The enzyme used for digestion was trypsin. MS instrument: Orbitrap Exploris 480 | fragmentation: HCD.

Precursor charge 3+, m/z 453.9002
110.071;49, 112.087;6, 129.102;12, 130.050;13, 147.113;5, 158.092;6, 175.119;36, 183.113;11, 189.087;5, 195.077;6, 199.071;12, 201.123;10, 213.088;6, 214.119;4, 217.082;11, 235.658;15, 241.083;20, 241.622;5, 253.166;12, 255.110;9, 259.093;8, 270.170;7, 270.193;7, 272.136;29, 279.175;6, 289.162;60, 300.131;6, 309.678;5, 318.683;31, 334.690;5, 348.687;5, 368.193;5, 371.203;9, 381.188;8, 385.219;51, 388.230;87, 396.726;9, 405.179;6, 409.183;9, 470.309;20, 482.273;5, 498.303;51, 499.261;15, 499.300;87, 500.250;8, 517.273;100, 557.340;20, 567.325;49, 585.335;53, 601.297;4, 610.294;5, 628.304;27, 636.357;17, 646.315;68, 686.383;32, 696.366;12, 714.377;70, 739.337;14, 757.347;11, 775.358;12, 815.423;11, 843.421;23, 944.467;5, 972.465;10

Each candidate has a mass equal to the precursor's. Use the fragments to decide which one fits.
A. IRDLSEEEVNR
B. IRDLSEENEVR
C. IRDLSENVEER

The answer is A, IRDLSEEEVNR. In terms of matched b and y ions, the counts are 13 for A, 10 for B and 8 for C.

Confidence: confident
Fragment assignments:
175.12	y1
289.16	y2
388.23	y3
517.27	y4
646.32	y5
775.36	y6
270.19	b2
385.22	b3
498.30	b4
585.34	b5
714.38	b6
843.42	b7
972.47	b8
158.09	y1-NH3
272.14	y2-NH3
371.20	y3-NH3
499.26	y4-H2O
500.25	y4-NH3
628.30	y5-H2O
757.35	y6-H2O
253.17	b2-NH3
368.19	b3-NH3
567.33	b5-H2O
696.37	b6-H2O
348.69	b6-H2O++
470.31	a4
557.34	a5
686.38	a6
815.42	a7
944.47	a8
183.11	int. LS-H2O
189.09	int. SE-CO
199.07	int. SE-H2O
201.12	int. LS
214.12	int. VN
217.08	int. SE
241.08	int. EE-H2O
259.09	int. EE
112.09	immonium R-NH3